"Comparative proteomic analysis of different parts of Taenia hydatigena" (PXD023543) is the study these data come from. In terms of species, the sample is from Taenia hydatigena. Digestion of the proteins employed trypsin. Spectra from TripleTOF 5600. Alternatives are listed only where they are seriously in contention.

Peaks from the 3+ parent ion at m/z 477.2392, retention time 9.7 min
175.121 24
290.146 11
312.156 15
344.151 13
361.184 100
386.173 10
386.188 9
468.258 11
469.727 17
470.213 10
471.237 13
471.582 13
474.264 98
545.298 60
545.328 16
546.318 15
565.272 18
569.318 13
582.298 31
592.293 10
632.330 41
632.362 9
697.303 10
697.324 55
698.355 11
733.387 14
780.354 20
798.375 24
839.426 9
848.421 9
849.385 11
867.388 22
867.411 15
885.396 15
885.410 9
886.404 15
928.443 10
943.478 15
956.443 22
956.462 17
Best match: DNRPVDTSALADR
ID confidence: near certain
Competing matches: -
Modifications: none; Theoretical neutral mass: 1428.6957 Da; Mass error: +0.0 ppm; Matched intensity: 76%; Bond coverage: 9 of 12; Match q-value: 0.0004
Fragment assignments:
175.121,y1
290.146,y2
312.156,int(PVD)
344.151,y3-NH3
361.184,y3
386.173,b3
468.258,int(RPVD)
469.727,b9-H2O 2+
470.213,b9-NH3 2+
471.237,parent-H2O 3+
474.264,y4
545.298,y5
565.272,b5-NH3
582.298,b5
632.330,y6
697.324,b6
733.387,y7
780.354,b7-H2O
798.375,b7
848.421,y8
867.388,b8-H2O
885.410,b8
928.443,a9
956.443,b9